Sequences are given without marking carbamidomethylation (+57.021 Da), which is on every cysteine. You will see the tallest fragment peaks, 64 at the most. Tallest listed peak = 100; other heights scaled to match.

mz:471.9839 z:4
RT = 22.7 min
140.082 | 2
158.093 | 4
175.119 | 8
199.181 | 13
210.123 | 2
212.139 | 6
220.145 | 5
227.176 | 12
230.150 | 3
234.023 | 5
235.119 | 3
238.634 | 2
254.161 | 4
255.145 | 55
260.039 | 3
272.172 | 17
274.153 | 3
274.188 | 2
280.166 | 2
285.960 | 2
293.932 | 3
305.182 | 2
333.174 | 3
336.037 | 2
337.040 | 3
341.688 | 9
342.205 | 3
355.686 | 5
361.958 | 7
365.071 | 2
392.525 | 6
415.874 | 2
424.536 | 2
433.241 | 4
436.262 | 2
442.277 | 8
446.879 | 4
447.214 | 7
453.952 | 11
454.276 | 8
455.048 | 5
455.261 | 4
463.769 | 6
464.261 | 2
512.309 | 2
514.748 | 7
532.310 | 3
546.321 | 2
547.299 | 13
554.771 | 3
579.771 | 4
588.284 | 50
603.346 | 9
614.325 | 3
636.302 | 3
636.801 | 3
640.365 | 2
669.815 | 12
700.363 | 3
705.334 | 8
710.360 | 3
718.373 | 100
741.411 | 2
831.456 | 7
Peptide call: PHLQAYFNHYPNEVR (confident)
Chemical formula: C87H121N25O23
Monoisotopic mass: 1883.9067 Da
Error: -0.1 ppm
Explained intensity: 31%
Bond coverage: 9 of 14
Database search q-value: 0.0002
Ions assigned:
140.082 | 2 = none
158.093 | 4 = y1-17
175.119 | 8 = y1
199.181 | 13 = none
210.123 | 2 = none
212.139 | 6 = none
220.145 | 5 = none
227.176 | 12 = none
230.150 | 3 = none
234.023 | 5 = none
235.119 | 3 = b2
238.634 | 2 = b4(2+)
254.161 | 4 = none
255.145 | 55 = none
260.039 | 3 = none
272.172 | 17 = none
274.153 | 3 = b5(2+)
274.188 | 2 = y2
280.166 | 2 = none
285.960 | 2 = none
293.932 | 3 = none
305.182 | 2 = none
333.174 | 3 = none
336.037 | 2 = none
337.040 | 3 = none
341.688 | 9 = none
342.205 | 3 = none
355.686 | 5 = b6(2+)
361.958 | 7 = none
365.071 | 2 = none
392.525 | 6 = y9(3+)
415.874 | 2 = none
424.536 | 2 = b10(3+)
433.241 | 4 = none
436.262 | 2 = none
442.277 | 8 = none
446.879 | 4 = y10(3+)
447.214 | 7 = y10(3+) iso1
453.952 | 11 = none
454.276 | 8 = none
455.048 | 5 = none
455.261 | 4 = none
463.769 | 6 = none
464.261 | 2 = none
512.309 | 2 = none
514.748 | 7 = y8(2+)
532.310 | 3 = none
546.321 | 2 = none
547.299 | 13 = b5
554.771 | 3 = b9(2+)
579.771 | 4 = y9-17(2+)
588.284 | 50 = y9(2+)
603.346 | 9 = none
614.325 | 3 = y5
636.302 | 3 = b10(2+)
636.801 | 3 = b10(2+) iso1
640.365 | 2 = none
669.815 | 12 = y10(2+)
700.363 | 3 = none
705.334 | 8 = y11(2+)
710.360 | 3 = b6
718.373 | 100 = none
741.411 | 2 = none
831.456 | 7 = none

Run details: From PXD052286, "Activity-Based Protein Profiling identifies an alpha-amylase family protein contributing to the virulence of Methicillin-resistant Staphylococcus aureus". The sample was taken from Staphylococcus aureus. Activity-based protein profiling was used to find active retaining glycosidases in methicillin-resistant Staphylococcus aureus as possible drug targets. Live USA300 JE2 cells were labelled with a cocktail of three biotinylated glycosidase probes or with DMSO vehicle, in three biological replicates, and the probe-bound proteins were enriched on streptavidin and identified by LC-MS/MS. Candidate enzymes were then tested by CRISPRi silencing for growth, biofilm formation and virulence. The sample: strain: USA300 JE2; material: cells; medium: tryptic soy agar with 100 mM MgCl2; time: 24 h growth; extract: streptavidin enrichment of probe-labelled proteins. Peptides were generated by digestion with trypsin. MS2 spectra: CID, acquired on LTQ Orbitrap.